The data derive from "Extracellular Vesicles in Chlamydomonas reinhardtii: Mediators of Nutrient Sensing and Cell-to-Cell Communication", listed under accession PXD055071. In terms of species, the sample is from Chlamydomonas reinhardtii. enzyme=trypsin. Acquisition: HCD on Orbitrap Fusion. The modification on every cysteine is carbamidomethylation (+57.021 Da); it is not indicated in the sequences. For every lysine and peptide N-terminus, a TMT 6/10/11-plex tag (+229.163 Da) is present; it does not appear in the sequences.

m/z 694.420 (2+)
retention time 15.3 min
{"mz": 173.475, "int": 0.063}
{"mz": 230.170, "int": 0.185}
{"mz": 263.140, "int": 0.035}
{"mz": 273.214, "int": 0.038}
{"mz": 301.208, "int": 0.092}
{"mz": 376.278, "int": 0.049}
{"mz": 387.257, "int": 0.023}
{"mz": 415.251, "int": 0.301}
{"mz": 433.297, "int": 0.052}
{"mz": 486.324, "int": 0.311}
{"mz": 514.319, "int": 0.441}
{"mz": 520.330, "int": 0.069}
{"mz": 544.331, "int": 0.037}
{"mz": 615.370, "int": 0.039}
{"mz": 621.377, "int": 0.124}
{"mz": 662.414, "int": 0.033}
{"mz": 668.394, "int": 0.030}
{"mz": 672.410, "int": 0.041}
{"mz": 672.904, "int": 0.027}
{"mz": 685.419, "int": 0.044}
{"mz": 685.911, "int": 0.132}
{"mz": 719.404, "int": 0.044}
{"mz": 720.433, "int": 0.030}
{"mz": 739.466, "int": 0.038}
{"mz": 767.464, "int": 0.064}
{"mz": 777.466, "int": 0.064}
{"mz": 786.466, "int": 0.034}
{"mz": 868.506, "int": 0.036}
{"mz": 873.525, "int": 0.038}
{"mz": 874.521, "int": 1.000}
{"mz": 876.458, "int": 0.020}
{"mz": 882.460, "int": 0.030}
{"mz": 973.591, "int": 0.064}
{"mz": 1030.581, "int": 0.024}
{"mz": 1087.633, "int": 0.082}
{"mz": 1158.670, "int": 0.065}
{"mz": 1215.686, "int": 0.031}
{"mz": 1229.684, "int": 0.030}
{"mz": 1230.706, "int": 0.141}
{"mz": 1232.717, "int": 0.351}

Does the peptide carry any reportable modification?
No modifications to list.

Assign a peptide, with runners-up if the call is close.
ANVPGVTSGK
Estimated confidence: secure, 99%
Lower-ranked matches: none

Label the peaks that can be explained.
y1 376.278, y2 433.297, y3 520.330, y4 621.377, y6 777.466, y7 874.521, y8 973.591, y9 1087.633, b1 301.208, b2 415.251, b3 514.319, b5 668.394, b6 767.464, b7 868.506, a1 273.214, a2 387.257, a3 486.324, a6 739.466, p-H2O^2 685.419, p-NH3^2 685.911, cleaved tag 230.170

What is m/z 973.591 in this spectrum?
The m/z 973.591 peak is y8, meaning the last 8 residues (VPGVTSGK), charge 1+.